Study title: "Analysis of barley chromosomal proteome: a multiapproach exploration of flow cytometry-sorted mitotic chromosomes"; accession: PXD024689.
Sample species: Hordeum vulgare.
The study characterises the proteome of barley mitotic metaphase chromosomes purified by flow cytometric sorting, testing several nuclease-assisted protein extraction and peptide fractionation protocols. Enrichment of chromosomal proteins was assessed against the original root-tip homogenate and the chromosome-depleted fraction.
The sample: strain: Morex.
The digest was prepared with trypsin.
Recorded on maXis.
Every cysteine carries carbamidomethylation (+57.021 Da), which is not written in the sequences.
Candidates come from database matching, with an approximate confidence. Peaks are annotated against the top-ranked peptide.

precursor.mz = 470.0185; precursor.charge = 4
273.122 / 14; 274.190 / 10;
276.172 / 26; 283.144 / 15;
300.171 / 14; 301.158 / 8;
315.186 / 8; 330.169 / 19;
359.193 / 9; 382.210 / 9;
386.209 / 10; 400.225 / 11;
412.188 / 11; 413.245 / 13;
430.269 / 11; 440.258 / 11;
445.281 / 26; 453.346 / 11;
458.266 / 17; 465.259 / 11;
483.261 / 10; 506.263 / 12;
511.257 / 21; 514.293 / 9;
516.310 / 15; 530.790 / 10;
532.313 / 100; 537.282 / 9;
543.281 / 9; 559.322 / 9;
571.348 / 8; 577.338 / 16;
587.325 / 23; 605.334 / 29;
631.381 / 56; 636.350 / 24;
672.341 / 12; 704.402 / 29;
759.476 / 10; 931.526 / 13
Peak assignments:
y4: 445.281
y5 +S: 532.313
y6 +V: 631.381
y7 +K: 759.476
y9 +GD: 931.526
y10++ +E: 530.790
y11++ +L: 587.325
b5: 605.334
b6 +V: 704.402
b8-NH3++: 465.259
a5: 577.338
internal-SGQ: 273.122
internal-FK: 276.172
internal-TEV: 330.169
internal-KTE: 359.193
internal-GDKV: 400.225
internal-KTEV: 458.266
internal-FKTE: 506.263
Best match: VFKTEVLEGDKVSGQLK (very high)
Chemical formula: C84H141N21O27
Precursor error: +7.6 ppm
Explained intensity: 63%
Bonds covered: 8 of 16
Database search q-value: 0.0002
Measured neutral mass: 1876.045 Da
Residues the ladder does not order: V1-E5, G9-D10, G14-K17